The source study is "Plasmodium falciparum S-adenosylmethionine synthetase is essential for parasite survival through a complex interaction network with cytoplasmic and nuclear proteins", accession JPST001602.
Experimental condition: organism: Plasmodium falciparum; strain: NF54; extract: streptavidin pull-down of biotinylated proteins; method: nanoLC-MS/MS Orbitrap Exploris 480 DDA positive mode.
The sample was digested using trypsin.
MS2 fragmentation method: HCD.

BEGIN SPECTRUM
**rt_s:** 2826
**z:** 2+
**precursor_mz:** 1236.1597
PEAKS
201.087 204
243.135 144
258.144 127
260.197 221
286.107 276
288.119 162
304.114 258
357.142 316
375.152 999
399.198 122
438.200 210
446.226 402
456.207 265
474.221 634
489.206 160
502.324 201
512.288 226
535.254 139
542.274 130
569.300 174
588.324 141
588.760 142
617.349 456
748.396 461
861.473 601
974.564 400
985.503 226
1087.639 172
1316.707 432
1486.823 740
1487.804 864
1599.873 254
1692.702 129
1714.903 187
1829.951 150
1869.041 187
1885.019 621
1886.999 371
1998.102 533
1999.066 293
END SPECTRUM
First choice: SSEAVIGNNLGLNDIILMDLEIK [confident, 99%]
Formula: C107H183N27O37S | Calculated monoisotopic mass: 2470.2989 Da | Share of listed intensity explained: 72% | Observed mass: 2470.305 Da | Order not shown by the fragments: S1-E3, G7-L10, G11-L12, N13-D14, L20-E21, I22-K23
Peak assignments: y2 260.197; y4 502.324; y5 617.349; y6 748.396; y7 861.473; y8 974.564; y9 1087.639; y11 1316.707; y13 1486.823; y17 1885.019; y18 1998.102; b3 304.114; b4 375.152; b5 474.221; b10 985.503; b3-18 286.107; b4-18 357.142; b5-18 456.207; b6-18 569.300; a5 446.226; internal-EA 201.087; internal-LE 243.135; internal-SEA 288.119; internal-IGNN 399.198; internal-MDLE 489.206